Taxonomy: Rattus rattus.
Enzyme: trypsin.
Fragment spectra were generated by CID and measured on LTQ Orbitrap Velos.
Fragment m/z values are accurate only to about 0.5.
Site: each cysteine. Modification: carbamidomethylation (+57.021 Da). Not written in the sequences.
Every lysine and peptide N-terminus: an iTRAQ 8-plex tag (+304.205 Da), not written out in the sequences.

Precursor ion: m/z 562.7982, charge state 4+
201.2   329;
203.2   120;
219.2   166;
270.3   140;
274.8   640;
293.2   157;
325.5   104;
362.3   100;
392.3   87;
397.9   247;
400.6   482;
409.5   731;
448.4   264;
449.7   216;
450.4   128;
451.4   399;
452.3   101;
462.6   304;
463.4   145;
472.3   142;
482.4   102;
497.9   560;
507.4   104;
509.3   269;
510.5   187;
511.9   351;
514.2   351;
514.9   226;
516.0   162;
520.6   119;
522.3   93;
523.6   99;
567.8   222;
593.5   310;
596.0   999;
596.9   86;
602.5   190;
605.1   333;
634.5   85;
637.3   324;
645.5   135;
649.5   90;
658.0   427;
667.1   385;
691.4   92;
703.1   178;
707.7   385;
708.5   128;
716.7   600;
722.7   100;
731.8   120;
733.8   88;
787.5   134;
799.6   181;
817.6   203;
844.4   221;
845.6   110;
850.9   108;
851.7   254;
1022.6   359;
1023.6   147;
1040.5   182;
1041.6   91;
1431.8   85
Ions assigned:
274.8 y2++
325.5 y3++
362.3 b1
409.5 y5++
451.4 y1
452.3 y1 iso1
509.3 b2
511.9 b7-H2O++
523.6 y7++
593.5 b8-H2O++
602.5 b8++
605.1 y8++
645.5 y9-H2O++
649.5 y3
658.0 b9-H2O++
667.1 b9++
703.1 y10++
707.7 b10-H2O++
716.7 b10++
731.8 y11++
787.5 b4
799.6 y5-H2O
817.6 y5
844.4 b5
845.6 b5 iso1
850.9 b13++
1040.5 b7
1041.6 b7 iso1
1431.8 b10
Proposed peptide: GM(+15.99)YDGPVYEVPATPK
ID confidence: very strong, 99%
Modified residues: oxidation on M2
Theoretical neutral mass: 2247.1707 Da
Explained intensity: 48%